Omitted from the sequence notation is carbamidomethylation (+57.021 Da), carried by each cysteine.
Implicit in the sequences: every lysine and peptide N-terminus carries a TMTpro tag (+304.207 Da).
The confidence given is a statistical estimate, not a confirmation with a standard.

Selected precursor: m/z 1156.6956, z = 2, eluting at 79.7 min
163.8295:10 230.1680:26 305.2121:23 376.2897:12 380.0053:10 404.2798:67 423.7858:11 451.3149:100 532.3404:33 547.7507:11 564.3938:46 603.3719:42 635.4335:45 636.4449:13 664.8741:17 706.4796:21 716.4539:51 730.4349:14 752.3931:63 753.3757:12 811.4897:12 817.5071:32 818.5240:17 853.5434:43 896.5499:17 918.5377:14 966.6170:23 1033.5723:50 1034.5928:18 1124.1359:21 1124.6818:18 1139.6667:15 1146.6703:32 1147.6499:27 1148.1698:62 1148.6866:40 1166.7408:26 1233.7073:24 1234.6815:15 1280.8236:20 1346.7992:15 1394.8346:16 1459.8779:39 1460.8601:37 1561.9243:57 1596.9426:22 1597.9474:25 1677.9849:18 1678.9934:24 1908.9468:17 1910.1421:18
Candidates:
1. VQALTTDISLIFAALK (almost certain, 99%)
Modifications: only the fixed ones
Calculated monoisotopic mass: 2311.4012 Da
Precursor error: -10.6 ppm
Residues whose order the peaks leave open: none
Annotation: 451.3149 y1; 564.3938 y2; 635.4335 y3; 706.4796 y4; 853.5434 y5; 966.6170 y6; 1166.7408 y8; 1394.8346 y10; 1596.9426 y12; 404.2798 b1; 532.3404 b2; 603.3719 b3; 716.4539 b4; 817.5071 b5; 918.5377 b6; 1033.5723 b7; 1146.6703 b8; 1233.7073 b9; 1346.7992 b10; 1459.8779 b11; 1677.9849 b13; 376.2897 a1; 1148.1698 parent-NH3(2+); 305.2121 whole tag; 1597.9474 y12 M+1; 1678.9934 b13 M+1

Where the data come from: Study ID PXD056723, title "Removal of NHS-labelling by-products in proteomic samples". Organisms in this study: Homo sapiens and Bos taurus. Digestion was done with trypsin. Precursors were fragmented using HCD; instrument: Orbitrap Ascend.